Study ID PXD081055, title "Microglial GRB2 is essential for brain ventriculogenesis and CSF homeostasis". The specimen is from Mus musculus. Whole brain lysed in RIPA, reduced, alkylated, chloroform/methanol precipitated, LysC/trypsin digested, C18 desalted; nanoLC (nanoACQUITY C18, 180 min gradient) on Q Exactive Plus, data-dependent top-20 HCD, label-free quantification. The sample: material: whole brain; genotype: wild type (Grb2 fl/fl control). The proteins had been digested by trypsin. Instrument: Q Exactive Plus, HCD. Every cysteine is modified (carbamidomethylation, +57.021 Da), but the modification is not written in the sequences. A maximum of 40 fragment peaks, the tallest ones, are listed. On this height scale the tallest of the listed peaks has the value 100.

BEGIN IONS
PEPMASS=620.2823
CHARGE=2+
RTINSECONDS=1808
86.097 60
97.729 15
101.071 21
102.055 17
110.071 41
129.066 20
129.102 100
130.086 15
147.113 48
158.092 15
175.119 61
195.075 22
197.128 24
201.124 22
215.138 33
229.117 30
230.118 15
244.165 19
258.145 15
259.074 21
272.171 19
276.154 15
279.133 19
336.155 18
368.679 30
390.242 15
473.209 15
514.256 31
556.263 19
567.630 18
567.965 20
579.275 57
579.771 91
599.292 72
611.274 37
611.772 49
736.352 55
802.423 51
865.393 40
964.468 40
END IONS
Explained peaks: y1 (175.12) | y5 (599.29) | y6 (736.35) | y6^2 (368.68) | y7 (865.39) | y8 (964.47) | y1-NH3 (158.09) | b2-NH3 (259.07) | a1 (101.07) | precursor-H2O^2 (611.27) | precursor-NH3^2 (611.77) | imm E (102.06) | imm H (110.07)
Call: QM(ox)VEHGGFYR
Assignment confidence: 0.99
Alternative assignments: none found
Formula: C54H78N16O16S
Precursor error: -0.2 ppm
Share of listed intensity explained: 38%
Backbone bonds with an ion: 5 of 9
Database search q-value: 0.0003
Source protein: Cytoplasmic dynein 1 heavy chain 1 (Dync1h1, Q9JHU4)
Position in protein: 2683-2692
Taxon: Mus musculus